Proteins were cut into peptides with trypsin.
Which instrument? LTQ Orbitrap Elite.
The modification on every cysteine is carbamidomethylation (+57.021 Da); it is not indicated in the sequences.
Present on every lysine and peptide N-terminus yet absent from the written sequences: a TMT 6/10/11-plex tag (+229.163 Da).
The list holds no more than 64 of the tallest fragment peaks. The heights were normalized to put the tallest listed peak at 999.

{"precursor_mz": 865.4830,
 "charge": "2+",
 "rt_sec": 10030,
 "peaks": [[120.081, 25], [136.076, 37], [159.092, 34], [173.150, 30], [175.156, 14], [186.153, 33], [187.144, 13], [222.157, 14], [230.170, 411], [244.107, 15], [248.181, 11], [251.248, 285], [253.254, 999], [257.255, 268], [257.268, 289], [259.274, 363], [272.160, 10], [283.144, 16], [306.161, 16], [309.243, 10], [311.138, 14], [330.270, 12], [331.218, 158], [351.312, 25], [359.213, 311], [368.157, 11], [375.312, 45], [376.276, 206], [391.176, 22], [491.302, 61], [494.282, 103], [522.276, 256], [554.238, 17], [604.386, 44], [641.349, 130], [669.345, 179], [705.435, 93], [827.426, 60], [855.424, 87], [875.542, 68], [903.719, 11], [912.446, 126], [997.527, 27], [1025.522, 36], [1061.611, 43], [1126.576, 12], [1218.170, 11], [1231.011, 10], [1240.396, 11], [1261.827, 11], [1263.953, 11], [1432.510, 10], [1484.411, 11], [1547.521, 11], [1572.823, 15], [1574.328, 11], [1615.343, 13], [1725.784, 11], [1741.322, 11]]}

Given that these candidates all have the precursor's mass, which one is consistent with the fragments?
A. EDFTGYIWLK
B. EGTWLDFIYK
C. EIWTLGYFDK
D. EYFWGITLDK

The answer is EYFWGITLDK, option D. Ion types: b and y; matched: 2 for A, 2 for B, 3 for C and 13 for D.

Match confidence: 99%
Fragment matches: 230.170 whole tag | 359.213 b1 | 522.276 b2 | 376.276 y1 | 669.345 b3 | 331.218 a1 | 641.349 a3 | 912.446 b5 | 494.282 a2 | 705.435 y4 | 855.424 b4 | 875.542 y6 | 491.302 y2 | 827.426 a4 | 604.386 y3 | 1061.611 y7 | 136.076 imm Y | 1025.522 b6 | 159.092 imm W | 120.081 imm F | 391.176 internal FWG | 554.238 internal YFWG | 1126.576 b7 | 272.160 internal GIT